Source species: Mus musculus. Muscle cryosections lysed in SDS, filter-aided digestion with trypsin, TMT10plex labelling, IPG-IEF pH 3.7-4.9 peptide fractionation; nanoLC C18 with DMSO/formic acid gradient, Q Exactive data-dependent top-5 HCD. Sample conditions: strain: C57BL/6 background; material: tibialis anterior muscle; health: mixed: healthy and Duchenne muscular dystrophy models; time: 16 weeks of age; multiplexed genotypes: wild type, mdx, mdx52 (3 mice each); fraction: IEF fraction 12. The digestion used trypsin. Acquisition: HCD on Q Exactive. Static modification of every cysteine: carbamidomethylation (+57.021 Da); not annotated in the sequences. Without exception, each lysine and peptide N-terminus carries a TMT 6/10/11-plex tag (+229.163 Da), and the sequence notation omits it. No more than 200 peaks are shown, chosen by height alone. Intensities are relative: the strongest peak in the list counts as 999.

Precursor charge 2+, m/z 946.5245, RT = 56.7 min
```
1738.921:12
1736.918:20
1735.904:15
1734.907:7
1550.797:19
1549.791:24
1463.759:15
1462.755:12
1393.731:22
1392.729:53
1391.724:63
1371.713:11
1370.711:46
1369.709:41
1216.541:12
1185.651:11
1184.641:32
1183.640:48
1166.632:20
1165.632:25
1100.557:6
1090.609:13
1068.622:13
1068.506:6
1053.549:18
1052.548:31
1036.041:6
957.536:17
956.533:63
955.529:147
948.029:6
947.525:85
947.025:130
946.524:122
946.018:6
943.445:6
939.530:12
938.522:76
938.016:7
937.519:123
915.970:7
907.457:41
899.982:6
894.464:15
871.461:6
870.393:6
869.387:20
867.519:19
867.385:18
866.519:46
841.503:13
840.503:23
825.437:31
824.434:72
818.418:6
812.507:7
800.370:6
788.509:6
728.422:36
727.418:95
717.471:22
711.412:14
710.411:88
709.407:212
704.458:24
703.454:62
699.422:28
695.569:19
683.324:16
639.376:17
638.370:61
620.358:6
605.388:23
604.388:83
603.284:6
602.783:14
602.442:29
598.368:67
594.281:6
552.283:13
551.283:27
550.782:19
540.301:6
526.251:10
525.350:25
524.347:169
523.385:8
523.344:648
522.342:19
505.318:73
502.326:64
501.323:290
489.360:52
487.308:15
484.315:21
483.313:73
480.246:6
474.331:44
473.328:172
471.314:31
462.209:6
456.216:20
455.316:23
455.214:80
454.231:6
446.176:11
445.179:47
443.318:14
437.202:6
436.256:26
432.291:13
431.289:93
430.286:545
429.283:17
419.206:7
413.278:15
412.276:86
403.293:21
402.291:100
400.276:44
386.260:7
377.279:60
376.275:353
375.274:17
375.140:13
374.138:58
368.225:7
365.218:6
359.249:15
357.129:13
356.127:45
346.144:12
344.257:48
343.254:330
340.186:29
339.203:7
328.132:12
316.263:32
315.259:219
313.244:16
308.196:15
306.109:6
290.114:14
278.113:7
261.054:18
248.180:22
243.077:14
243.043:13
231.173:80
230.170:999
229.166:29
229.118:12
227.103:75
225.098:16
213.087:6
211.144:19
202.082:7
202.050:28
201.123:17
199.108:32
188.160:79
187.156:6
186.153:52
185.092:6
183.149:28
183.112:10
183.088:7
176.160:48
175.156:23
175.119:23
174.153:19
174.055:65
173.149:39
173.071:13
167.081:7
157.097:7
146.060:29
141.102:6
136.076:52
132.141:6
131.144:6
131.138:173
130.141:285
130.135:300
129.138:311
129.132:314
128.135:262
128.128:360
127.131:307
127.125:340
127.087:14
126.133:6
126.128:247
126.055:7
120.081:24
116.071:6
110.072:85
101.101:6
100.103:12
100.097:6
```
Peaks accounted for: y1 +K at 376.275; y2 +F at 523.344; y3 +N[+0.9840] at 638.370; y4 +A at 709.407; y5 +D at 824.434; y6 +I at 937.519; y7 +D at 1052.548; y8 +L at 1165.632; y10 +PE at 1391.724; y11 +A at 1462.755; y12 +S at 1549.791; b1 +L at 343.254; b2 +S at 430.286; b3 +A at 501.323; b5 +PE at 727.418; b6 +L at 840.503; b7 +D at 955.529; b8 +I at 1068.622; b9 +D at 1183.640; b11 +AN[+0.9840] at 1369.709; y1-NH3 at 359.249; y3-H2O at 620.358; b2-H2O at 412.276; b3-H2O at 483.313; a1 at 315.259; a2 at 402.291; a3 at 473.328; a5 at 699.422; a6 at 812.507; parent++ at 946.524; int. PE-CO at 199.108; int. LD-CO at 201.123; int. PE at 227.103; int. LD at 229.118; int. PEL at 340.186; int. PELD at 455.214; int. PELDID at 683.324; F immonium at 120.081; intact tag at 230.170; tag reporter at 126.128; tag reporter at 126.133; tag reporter at 127.125; tag reporter at 127.131; tag reporter at 128.128; tag reporter at 128.135; tag reporter at 129.132; tag reporter at 129.138; tag reporter at 130.135; tag reporter at 130.141; tag reporter at 131.138; tag reporter at 131.144; tag reporter isotope at 132.141; intact tag isotope at 231.173; a1 isotope at 316.263; b1 isotope at 344.257; y1 isotope at 377.279; a2 isotope at 403.293; b2-H2O isotope at 413.278; b2 isotope at 431.289; b2 2nd isotope at 432.291; int. PELD isotope at 456.216; a3 isotope at 474.331; b3-H2O isotope at 484.315; b3 isotope at 502.326; y2 isotope at 524.347; y2 2nd isotope at 525.350; y3 isotope at 639.376; y4 isotope at 710.411; y4 2nd isotope at 711.412; b5 isotope at 728.422; y5 isotope at 825.437; b6 isotope at 841.503; y6 isotope at 938.522; y6 2nd isotope at 939.530; parent++ isotope at 947.025; parent++ 2nd isotope at 947.525; parent++ 3rd isotope at 948.029; b7 isotope at 956.533; b7 2nd isotope at 957.536; y7 isotope at 1053.549; y8 isotope at 1166.632; b9 isotope at 1184.641; b9 2nd isotope at 1185.651; b11 isotope at 1370.711; b11 2nd isotope at 1371.713; y10 isotope at 1392.729; y10 2nd isotope at 1393.731; y11 isotope at 1463.759; y12 isotope at 1550.797
Candidate: LSAPELDIDAN[+0.9840]FK (99%)
Precursor mass error: +0.0 ppm | Intensity explained: 81% | Bond coverage: 11 of 12 | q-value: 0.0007 | Protein match: Titin (Ttn, A2ASS6) | Protein positions: 30141-30153 | Organism: Mus musculus